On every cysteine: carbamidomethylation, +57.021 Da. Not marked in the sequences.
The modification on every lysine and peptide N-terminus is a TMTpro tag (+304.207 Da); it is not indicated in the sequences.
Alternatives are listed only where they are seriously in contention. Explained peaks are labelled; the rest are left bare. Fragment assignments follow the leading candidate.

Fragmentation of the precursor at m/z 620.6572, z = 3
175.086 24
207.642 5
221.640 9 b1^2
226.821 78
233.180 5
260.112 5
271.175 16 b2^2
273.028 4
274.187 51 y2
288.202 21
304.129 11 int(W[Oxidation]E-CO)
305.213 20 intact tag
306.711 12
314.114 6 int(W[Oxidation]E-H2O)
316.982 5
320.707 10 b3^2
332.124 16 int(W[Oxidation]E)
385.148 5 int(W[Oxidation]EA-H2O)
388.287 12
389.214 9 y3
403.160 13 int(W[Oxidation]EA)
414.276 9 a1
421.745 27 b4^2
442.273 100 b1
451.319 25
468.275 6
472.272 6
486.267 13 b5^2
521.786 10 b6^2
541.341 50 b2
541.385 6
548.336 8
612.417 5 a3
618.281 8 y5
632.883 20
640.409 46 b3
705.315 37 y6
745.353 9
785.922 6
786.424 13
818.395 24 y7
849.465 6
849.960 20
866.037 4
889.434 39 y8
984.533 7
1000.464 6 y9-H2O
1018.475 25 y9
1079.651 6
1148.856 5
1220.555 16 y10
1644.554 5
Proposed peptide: HVVW[Oxidation]EALSNDDVR, probable
Error: -0.0 ppm; Share of listed intensity explained: 64%; Bond coverage: 10 of 12; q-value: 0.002; Source protein: Molybdopterin oxidoreductase, iron-sulfur binding subunit (hmoA, Q6MML9); Protein positions: 216-228; Species: Bdellovibrio bacteriovorus; Precursor neutral mass: 1858.950 Da; Order not fixed by the main ion series: N9-D10, V12-R13

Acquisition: The protein sample was treated with trypsin for digestion. These spectra were measured on Orbitrap Fusion Lumos.